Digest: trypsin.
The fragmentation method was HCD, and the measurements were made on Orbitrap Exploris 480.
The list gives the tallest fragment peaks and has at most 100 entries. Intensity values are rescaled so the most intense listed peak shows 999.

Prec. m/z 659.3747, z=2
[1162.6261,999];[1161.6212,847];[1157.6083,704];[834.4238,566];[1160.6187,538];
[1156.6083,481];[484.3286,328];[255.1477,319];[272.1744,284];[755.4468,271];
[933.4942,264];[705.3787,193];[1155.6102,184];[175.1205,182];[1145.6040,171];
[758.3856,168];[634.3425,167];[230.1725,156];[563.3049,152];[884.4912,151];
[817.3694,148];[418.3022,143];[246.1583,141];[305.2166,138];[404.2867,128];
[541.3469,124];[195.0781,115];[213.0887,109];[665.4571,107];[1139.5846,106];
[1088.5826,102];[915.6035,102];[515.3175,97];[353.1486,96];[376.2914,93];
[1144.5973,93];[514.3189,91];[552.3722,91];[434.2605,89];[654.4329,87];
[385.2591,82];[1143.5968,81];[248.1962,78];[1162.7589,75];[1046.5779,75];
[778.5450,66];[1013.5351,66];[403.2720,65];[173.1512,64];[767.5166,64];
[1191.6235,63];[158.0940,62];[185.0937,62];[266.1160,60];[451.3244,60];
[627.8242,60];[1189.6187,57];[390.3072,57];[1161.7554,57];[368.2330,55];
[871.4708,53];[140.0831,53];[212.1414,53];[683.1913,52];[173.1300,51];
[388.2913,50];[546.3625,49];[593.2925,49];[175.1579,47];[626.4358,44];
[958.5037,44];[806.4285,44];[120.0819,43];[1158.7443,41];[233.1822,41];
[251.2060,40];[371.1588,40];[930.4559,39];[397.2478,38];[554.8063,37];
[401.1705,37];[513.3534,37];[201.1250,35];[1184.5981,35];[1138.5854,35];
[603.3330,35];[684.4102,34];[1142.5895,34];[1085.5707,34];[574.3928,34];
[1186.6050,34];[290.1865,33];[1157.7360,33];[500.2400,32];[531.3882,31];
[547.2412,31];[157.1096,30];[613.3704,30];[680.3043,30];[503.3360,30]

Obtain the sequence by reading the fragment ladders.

The 2+ precursor ion, m/z 659.3747, has neutral mass 1316.735 Da.

y series, read from the C-terminus, beginning at water plus a proton (19.018):
y1 175.1205: +156.1027 = R
y2 272.1744: +97.0539 = P
y3 385.2591: +113.0847 = L/I
y4 484.3286: +99.0695 = V
y5 613.3704: +129.0418 = E
y6 684.4102: +71.0398 = A
y7 755.4468: +71.0366 = A
y8 884.4912: +129.0444 = E
MH+ exceeds the last y ion by 433.25, corresponding to E with the terminal +304.21

b ions read from the N-terminal end; the starting point is a proton (1.007):
b1 434.2605: +433.2532 = E with the terminal +304.21
b2 563.3049: +129.0444 = E
b3 634.3425: +71.0376 = A
b4 705.3787: +71.0362 = A
b5 834.4238: +129.0451 = E
b6 933.4942: +99.0704 = V
b7 1046.5779: +113.0837 = L/I
Step from the last b ion to MH+ less water: 253.15 = perhaps P + R (order unknown)

Result: [TMTpro]-EEAAEVLPR, 1316.726 Da (calculated). The steps do not tell L from I, so the letters chosen there are not shown by the ladders.

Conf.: 0.99
Interpreted peaks: y1-18 (157.1096) | y1-17 (158.0940) | y1 (175.1205) | y2-17 (255.1477) | y2 (272.1744) | tag ion (305.2166) | y3-17 (368.2330) | y3 (385.2591) | int(EAAE) (401.1705) | b1 (434.2605) | y4 (484.3286) | b2 (563.3049) | y5 (613.3704) | b3 (634.3425) | y6 (684.4102) | b4 (705.3787) | y7 (755.4468) | a5 (806.4285) | b5 (834.4238) | y8 (884.4912) | b6 (933.4942) | b7 (1046.5779)